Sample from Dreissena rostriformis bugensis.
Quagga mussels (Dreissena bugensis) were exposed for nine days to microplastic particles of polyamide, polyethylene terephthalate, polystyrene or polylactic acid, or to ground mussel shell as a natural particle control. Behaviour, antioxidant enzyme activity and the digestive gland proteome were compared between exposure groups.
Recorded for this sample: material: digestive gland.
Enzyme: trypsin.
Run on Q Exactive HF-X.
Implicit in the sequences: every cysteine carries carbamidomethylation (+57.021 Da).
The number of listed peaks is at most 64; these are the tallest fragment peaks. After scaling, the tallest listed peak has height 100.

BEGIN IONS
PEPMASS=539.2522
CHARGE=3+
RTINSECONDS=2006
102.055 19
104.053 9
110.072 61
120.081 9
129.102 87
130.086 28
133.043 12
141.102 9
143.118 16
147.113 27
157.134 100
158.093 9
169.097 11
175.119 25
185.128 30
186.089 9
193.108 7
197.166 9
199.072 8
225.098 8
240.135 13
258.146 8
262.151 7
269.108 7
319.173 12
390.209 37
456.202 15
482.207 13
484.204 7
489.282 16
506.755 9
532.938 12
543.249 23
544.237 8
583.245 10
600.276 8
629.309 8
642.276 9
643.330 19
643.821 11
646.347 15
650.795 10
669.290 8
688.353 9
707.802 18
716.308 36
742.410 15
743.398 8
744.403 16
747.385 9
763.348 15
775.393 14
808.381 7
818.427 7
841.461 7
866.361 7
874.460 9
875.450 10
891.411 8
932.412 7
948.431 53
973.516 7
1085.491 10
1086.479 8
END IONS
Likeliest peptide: AIMTNHGQNCVAGSR
How sure: firm, 99%
Mass error: -0.4 ppm
Explained intensity: 50%
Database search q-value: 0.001
From protein: Omega-crystallin (DPMN_137936, A0A9D4G6D6)
Assigned peaks: 104.05 [M immonium]; 110.07 [H immonium]; 133.04 [C(cam) immonium]; 157.13 [a2]; 158.09 [y1-NH3]; 175.12 [y1]; 185.13 [b2]; 186.09 [internal GQ]; 262.15 [y2]; 319.17 [y3]; 390.21 [y4]; 489.28 [y5]; 543.25 [y10²⁺]; 600.28 [y11²⁺]; 642.28 [y12-NH3²⁺]; 650.80 [y12²⁺]; 669.29 [b13-NH3²⁺]; 707.80 [y13-NH3²⁺]; 716.31 [y13²⁺]; 763.35 [y7]; 808.38 [prec²⁺]; 891.41 [y8]; 948.43 [y9]; 1085.49 [y10]